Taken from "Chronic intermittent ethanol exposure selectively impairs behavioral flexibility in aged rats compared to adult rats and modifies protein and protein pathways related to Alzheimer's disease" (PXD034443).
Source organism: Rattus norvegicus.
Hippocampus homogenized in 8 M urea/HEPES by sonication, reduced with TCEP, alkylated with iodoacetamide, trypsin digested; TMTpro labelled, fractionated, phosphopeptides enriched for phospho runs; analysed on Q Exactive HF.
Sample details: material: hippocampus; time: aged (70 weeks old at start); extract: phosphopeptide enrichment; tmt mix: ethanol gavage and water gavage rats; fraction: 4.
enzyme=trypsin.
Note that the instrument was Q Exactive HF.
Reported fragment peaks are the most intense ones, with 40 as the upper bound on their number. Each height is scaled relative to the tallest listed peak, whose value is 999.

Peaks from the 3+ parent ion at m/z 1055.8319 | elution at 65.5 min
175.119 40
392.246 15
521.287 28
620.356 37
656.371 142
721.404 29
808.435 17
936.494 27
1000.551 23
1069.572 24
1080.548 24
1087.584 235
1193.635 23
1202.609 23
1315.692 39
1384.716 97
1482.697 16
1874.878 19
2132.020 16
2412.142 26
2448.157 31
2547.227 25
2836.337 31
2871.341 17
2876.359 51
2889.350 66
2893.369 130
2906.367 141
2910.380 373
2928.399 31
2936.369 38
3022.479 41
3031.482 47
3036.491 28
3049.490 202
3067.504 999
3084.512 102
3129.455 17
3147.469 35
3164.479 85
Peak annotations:
175.119: y1
656.371: y6
1000.551: y9
1087.584: y10
1202.609: y11
1315.692: y12
1482.697: y13
392.246: b1
521.287: b2
620.356: b3
721.404: b4
808.435: b5
936.494: b6
1080.548: b8
1193.635: b9
1069.572: y10-H2O
1384.716: y13-H3PO4
1874.878: y18-H3PO4
2132.020: y21-H3PO4
2448.157: y24-H3PO4
2547.227: y25-H3PO4
2412.142: b21-H3PO4
2893.369: b26-H3PO4
Peptide candidates:
#1 [TMTpro]-SEVTSQSGLSNSSDS[Phospho]LDSSTRPPSVTR (prob. 90%)
Modifications: a TMTpro tag on the N-terminus and phosphorylation on S15; Formula: C118[13C]7H211N36[15N]2O55P; Calculated mass: 3164.4795 Da; Explained intensity: 32%; Backbone bonds with an ion: 15 of 26; Measured neutral mass: 3164.474 Da